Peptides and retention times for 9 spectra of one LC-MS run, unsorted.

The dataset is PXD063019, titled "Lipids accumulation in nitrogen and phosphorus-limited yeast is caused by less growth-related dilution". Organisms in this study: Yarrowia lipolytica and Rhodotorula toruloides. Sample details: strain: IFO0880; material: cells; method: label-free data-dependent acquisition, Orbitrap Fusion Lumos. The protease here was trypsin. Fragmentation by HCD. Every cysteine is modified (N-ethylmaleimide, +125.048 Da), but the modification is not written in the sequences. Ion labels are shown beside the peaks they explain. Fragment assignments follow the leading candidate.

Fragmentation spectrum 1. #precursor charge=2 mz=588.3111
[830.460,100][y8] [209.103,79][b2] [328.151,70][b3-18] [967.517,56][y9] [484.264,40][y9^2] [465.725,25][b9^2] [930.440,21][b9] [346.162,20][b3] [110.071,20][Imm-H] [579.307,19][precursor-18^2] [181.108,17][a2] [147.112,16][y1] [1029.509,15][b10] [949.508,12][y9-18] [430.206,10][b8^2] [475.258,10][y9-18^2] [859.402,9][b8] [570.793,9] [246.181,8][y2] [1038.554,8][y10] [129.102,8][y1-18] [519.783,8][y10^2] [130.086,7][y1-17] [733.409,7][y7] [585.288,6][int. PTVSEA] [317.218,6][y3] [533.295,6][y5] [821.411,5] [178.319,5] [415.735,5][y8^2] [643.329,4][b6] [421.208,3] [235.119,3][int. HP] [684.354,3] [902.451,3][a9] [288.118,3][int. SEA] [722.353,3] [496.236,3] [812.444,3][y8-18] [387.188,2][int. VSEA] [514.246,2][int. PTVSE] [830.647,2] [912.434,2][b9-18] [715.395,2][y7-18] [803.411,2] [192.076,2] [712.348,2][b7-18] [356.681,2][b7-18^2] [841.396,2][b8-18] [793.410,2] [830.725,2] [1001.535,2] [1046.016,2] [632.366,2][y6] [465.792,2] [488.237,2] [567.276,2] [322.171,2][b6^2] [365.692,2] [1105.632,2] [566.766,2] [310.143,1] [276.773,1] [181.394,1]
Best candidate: HAHPTVSEAVK (prob. 0.99)
Recorded at 18.7 min

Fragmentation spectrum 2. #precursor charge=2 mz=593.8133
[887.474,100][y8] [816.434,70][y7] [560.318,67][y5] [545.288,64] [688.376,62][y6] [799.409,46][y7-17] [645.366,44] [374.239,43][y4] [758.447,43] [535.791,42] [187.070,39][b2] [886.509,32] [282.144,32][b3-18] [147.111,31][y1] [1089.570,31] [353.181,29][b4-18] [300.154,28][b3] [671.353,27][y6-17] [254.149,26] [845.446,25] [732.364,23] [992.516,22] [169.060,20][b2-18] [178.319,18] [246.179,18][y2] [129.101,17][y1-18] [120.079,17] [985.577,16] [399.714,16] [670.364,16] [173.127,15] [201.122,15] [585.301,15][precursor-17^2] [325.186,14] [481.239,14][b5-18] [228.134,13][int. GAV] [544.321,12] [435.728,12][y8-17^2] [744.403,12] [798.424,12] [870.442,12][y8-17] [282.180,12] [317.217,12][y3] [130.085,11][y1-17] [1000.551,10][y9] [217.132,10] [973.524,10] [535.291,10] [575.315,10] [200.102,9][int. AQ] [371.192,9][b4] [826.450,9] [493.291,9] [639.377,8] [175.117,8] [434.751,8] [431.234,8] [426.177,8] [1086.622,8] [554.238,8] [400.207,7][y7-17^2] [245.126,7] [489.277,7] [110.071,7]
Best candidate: EGLAQQWGAVK (prob. 0.99)
Recorded at 52.1 min

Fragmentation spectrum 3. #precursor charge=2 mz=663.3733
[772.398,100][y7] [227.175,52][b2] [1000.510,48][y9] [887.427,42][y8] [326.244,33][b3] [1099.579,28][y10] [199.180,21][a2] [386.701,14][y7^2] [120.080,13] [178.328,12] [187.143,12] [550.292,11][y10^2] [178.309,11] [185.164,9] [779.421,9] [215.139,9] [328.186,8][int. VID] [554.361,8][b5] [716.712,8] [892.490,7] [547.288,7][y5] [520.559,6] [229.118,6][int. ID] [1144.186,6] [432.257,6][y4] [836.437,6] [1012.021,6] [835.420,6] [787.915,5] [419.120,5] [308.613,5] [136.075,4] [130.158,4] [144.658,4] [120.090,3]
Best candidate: LLVIDPQN[+0.9840]GSLR (prob. 0.98)
Recorded at 63.2 min

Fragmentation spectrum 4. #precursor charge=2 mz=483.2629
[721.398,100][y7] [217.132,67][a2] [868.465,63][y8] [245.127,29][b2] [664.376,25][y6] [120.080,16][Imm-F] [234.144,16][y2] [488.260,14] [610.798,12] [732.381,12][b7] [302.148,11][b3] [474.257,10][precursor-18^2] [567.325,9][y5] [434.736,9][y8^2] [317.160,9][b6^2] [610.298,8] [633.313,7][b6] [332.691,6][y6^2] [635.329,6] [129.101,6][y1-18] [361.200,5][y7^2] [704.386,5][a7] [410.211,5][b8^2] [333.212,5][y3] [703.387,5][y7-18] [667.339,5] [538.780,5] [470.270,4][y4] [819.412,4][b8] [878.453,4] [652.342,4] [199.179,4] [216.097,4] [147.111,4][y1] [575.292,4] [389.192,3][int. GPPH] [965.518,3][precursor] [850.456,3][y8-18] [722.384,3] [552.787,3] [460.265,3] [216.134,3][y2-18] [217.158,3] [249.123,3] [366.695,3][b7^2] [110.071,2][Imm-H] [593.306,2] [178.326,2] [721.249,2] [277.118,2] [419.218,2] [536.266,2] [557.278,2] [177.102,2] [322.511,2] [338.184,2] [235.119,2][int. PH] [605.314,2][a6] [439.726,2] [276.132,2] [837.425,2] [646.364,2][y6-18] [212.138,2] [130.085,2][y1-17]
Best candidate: PFGPPHVSK (prob. 0.99)
Recorded at 50.4 min

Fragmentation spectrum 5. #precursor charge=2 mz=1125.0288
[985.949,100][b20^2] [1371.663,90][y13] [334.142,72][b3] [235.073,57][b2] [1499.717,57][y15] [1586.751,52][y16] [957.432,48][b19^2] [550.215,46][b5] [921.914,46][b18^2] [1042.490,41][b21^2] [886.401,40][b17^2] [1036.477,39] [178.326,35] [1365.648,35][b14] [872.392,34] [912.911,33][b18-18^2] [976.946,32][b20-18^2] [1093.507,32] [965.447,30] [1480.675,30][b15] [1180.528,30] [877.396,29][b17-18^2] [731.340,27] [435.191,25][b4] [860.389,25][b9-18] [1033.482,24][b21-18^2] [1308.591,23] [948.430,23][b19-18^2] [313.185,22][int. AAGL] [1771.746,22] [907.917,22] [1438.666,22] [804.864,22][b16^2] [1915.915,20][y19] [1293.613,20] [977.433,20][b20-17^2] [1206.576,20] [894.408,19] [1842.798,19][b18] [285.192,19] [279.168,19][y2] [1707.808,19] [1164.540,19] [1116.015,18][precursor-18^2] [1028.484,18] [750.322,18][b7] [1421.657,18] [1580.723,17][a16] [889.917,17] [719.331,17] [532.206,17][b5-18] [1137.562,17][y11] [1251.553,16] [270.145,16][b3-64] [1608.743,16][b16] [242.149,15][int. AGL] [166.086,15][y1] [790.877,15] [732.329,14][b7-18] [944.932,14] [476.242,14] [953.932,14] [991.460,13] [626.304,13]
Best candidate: M[+15.9949]SVTDLSGAPHGPVDQYAAGLF (prob. 0.99)
Recorded at 78.6 min

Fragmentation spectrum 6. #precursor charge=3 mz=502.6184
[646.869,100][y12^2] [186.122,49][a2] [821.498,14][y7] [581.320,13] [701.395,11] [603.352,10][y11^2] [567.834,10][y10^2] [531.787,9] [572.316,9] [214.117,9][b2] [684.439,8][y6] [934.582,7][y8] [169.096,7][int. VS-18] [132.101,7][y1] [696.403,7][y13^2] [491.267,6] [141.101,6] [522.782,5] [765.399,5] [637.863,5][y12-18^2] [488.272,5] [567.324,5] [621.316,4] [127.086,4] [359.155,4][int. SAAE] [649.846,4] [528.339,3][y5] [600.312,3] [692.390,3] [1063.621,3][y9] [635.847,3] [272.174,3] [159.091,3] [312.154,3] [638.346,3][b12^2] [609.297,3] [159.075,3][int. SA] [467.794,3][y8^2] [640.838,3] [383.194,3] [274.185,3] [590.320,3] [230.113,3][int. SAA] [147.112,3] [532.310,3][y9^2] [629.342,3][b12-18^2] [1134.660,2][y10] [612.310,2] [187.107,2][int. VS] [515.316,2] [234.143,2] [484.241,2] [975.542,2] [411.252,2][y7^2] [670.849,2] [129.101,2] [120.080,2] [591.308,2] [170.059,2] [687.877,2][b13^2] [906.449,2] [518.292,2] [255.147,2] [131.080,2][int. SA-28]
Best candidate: NVSAAELHRPISVL (prob. 0.99)
Recorded at 54.9 min

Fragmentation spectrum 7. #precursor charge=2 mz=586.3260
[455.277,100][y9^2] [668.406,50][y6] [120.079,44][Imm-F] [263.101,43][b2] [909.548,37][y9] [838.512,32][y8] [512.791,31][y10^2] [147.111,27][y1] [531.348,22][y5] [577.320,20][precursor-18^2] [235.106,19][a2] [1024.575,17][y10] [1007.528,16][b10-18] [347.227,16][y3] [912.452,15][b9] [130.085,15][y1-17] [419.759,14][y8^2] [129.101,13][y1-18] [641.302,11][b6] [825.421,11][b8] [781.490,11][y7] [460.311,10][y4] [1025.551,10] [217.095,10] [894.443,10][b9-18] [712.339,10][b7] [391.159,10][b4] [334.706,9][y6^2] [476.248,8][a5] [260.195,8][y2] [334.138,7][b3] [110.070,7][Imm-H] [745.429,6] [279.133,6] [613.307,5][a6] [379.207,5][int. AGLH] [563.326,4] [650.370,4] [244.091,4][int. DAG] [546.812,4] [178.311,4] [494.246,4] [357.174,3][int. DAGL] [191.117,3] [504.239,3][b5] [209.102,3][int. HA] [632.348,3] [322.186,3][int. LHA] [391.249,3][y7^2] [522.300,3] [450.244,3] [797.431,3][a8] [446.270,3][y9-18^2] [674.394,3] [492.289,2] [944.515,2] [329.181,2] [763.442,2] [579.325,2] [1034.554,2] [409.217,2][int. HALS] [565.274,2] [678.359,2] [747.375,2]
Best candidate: FDAGLHALSIK (prob. 0.99)
Recorded at 61.7 min

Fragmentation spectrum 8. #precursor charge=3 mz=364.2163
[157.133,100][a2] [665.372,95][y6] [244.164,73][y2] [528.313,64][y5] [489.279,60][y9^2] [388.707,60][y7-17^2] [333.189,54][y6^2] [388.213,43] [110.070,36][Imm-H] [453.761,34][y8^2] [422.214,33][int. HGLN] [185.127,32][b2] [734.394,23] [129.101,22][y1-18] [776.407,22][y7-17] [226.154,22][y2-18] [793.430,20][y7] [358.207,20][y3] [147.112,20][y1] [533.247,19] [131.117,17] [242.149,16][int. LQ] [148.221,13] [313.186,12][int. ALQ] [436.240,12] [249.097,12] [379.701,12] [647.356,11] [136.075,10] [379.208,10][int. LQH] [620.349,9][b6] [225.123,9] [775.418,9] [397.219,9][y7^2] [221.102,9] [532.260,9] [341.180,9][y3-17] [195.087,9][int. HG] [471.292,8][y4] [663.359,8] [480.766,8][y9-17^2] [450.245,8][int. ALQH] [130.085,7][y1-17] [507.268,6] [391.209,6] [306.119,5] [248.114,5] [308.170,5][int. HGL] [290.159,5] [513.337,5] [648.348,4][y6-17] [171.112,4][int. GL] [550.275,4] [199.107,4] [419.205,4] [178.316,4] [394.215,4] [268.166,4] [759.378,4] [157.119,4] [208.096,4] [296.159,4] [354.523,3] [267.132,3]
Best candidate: LALQHGLNPK (prob. 0.99)
Recorded at 32.7 min

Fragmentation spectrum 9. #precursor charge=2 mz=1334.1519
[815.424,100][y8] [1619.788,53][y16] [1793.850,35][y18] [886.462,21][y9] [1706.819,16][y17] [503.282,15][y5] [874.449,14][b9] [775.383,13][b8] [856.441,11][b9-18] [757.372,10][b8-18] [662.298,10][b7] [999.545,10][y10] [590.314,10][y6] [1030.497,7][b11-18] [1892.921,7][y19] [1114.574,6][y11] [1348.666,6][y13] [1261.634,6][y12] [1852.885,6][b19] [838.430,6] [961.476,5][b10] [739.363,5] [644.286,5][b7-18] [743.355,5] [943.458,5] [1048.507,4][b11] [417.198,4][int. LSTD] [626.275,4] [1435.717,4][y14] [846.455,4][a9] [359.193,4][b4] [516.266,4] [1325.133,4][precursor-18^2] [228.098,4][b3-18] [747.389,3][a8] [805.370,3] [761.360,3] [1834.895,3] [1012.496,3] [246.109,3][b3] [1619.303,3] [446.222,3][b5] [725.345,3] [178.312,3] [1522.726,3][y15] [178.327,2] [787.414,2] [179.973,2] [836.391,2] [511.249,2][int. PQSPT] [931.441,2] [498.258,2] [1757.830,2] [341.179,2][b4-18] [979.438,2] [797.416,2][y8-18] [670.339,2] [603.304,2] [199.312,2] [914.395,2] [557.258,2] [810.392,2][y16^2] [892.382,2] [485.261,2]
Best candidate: SSALSTDLVSSPSSSFDLAPQSPTSAK (prob. 0.99)
Recorded at 71.6 min